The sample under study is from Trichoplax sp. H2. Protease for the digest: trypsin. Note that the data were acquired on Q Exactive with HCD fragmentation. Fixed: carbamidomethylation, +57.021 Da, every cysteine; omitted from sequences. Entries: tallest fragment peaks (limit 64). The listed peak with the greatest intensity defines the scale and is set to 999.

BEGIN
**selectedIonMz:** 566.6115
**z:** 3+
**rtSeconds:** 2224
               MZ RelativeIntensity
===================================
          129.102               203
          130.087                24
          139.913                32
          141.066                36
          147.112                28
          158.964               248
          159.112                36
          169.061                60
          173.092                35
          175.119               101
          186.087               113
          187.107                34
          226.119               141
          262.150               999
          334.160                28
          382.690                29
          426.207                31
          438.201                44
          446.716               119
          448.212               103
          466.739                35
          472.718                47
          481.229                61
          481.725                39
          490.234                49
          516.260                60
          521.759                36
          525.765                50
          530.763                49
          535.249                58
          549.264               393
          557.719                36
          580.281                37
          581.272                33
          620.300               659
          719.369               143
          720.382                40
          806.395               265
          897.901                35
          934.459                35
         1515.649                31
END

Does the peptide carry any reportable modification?
No, none.

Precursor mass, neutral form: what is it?
Result 1696.813 Da; calc: (m/z − 1.00728) × 3.

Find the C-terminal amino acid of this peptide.
Arginine (R)

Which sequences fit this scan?
ANKEHSPQSVATADSR
Conf.: 0.99

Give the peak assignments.
159.112 internal SV-CO
169.061 b2-NH3
173.092 internal AT
175.119 y1
186.087 b2
187.107 internal SV
226.119 internal PQ
262.150 y2
334.160 b6 2+
382.690 b7 2+
438.201 b8-NH3 2+
446.716 b8 2+
448.212 y4
481.229 b9-H2O 2+
481.725 b9-NH3 2+
490.234 b9 2+
516.260 y10 2+
530.763 b10-H2O 2+
549.264 y5
580.281 b5
620.300 y6
719.369 y7
806.395 y8
934.459 y9

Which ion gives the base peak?
m/z 262.150, ion y2, the last 2 residues (SR), charge 1+.

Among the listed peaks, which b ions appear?
b2, b5, b6, b7, b8 and b9.